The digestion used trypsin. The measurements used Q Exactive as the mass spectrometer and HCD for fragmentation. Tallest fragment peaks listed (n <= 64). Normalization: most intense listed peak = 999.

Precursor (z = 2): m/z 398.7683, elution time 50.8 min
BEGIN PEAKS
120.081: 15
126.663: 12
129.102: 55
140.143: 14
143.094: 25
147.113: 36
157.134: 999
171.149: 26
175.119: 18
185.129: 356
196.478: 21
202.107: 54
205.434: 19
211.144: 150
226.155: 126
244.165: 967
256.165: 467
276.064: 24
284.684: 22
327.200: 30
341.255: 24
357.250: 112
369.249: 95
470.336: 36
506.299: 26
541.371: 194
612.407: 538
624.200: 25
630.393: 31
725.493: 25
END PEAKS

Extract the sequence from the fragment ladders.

The precursor at m/z 398.7683 with charge 2+ has a neutral mass of 795.522 Da.

The y-ion series, read from the C-terminus, with a start of 19.018 (water plus a proton):
y1 147.113: +128.095 = K
y2 244.165: +97.052 = P
y3 357.250: +113.085 = L/I
y4 470.336: +113.086 = L/I
y5 541.371: +71.035 = A
y6 612.407: +71.036 = A
y7 725.493: +113.086 = L/I
Mass difference, last y ion to MH+: 71.04 = A

b series, N-terminal residue first, counted from a proton (1.007):
b2 185.129: +184.122 = a gap that may be A + L/I (this step gives no order)
b3 256.165: +71.036 = A
b4 327.200: +71.035 = A

The peptide that matches is ALAALLPK, with a calculated mass of 795.522 Da. These steps cannot tell L from I.

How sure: 99%
Fragment assignments: a2 157.134 | y2 244.165 | y6 612.407 | b3 256.165 | b2 185.129 | y5 541.371 | int. LP 211.144 | y2-H2O 226.155 | y3 357.250 | int. LAAL 369.249 | y1-H2O 129.102 | y1 147.113 | y4 470.336 | b4 327.200 | y7 725.493